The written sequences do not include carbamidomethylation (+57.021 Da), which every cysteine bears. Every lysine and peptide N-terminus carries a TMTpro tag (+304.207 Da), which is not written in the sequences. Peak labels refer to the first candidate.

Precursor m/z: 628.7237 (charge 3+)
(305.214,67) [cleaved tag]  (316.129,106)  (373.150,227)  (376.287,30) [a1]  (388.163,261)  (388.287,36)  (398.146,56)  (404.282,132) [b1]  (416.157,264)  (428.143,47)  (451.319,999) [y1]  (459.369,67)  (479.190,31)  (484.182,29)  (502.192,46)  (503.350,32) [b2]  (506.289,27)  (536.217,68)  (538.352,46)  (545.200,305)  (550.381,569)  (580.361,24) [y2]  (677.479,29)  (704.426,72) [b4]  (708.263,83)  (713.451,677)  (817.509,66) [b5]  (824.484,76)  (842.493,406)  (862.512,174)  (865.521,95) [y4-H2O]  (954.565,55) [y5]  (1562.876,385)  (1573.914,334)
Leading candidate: VVNSILAFREK (0.99)
Modified residues: only the fixed ones | Molecular formula: C74[13C]14H148N18[15N]4O22 | Share of listed intensity explained: 27% | Cleavages seen: 7 of 10 | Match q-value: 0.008 | From protein: Aminoacylase-1 (ACY1, Q03154) | Protein positions: 222-232 | Species: Homo sapiens | Order not fixed by the main ion series: N3-S4, A7-R9

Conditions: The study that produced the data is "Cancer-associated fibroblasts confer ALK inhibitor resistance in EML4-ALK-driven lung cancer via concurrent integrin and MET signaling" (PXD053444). The sample was obtained from Homo sapiens. Conditions of this sample: run type: fraction series; extract: whole proteome (no phospho-enrichment); tmt channels: vehicle (DMSO) or ALK inhibitor (AL1), monoculture or coculture with fibroblasts, 4 replicates each; fraction: 06. Enzyme used for proteolysis: trypsin. Measurements were performed with Q Exactive as the instrument.